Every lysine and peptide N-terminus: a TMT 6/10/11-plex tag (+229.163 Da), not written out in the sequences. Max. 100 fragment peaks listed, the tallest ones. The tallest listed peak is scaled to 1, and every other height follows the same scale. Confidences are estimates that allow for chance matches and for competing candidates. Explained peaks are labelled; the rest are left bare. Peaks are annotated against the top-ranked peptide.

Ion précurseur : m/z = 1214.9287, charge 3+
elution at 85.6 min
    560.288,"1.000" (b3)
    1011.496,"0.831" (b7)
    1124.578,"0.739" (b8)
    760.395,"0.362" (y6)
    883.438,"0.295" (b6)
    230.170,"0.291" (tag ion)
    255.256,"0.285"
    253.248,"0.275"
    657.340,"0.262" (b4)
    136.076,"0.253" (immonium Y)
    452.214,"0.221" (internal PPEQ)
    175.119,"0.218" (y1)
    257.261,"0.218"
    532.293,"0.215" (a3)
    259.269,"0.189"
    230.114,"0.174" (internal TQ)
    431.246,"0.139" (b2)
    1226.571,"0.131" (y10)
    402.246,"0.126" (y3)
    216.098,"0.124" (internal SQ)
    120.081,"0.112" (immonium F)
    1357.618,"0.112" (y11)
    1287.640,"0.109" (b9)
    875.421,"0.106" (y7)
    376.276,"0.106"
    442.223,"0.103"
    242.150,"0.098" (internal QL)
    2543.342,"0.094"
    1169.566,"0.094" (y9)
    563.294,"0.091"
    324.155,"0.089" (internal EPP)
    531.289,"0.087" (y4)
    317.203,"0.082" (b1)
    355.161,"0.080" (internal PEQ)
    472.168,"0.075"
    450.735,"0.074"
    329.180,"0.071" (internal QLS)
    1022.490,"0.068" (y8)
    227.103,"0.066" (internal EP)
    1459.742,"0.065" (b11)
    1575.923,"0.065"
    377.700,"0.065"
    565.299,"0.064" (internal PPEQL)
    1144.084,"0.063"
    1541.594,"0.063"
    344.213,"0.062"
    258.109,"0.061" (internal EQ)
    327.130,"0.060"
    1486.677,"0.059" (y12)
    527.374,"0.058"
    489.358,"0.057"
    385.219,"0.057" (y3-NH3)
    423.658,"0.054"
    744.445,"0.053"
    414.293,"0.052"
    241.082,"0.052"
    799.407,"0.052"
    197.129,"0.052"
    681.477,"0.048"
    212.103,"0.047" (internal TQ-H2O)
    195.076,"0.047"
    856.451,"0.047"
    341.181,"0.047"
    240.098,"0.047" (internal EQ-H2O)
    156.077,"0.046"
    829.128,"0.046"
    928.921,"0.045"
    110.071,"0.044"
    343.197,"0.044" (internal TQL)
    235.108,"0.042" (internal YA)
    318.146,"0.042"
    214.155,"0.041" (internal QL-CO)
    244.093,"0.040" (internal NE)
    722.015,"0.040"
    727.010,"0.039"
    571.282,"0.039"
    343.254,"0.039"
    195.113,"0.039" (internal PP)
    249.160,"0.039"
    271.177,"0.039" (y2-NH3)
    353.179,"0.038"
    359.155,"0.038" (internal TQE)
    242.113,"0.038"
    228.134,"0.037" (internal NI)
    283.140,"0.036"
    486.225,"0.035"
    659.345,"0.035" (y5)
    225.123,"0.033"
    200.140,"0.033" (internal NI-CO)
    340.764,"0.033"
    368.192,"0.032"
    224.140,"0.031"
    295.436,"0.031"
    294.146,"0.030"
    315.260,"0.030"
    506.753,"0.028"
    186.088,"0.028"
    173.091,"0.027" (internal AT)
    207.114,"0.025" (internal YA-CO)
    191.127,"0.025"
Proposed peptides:
- SNEPPEQLYATQLSQLQEMGFFDTQENIR (prob. 99%)
Bonds covered: 20 of 28 | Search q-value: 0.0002 | Neutral mass: 3641.764 Da | Stretches of unproven order: P5-E6, A10-T11, Q12-Q17, N27-I28

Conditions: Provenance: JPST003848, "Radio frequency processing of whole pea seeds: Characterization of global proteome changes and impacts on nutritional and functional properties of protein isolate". The biological source of the sample is Lathyrus oleraceus subsp. oleraceus. Recorded for this sample: material: seed protein isolate. Digestion: trypsin. Tandem mass spectra were obtained on Q Exactive.